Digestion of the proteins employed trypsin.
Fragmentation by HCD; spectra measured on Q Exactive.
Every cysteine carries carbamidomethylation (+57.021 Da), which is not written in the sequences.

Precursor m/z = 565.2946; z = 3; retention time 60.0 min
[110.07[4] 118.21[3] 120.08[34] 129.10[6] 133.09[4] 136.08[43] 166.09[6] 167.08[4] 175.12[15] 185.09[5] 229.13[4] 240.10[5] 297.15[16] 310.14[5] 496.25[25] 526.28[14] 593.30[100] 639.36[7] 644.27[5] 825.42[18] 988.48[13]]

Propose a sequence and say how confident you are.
{"LFQHIADYLPSYAR": "firm"}

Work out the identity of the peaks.
175.12: y1 +R | 496.25: y4 +SYA | 593.30: y5 +P | 297.15: y5 2+ | 526.28: b4 | 639.36: b5 +I | 825.42: b7 +AD | 988.48: b8 +Y | 229.13: y2-NH3 | 167.08: internal PS-H2O | 185.09: internal PS | 110.07: H immonium | 120.08: F immonium | 136.08: Y immonium

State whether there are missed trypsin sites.
None present.

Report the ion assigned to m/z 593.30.
That's y5 at m/z 593.30, in other words the last 5 residues (PSYAR), charge 1+.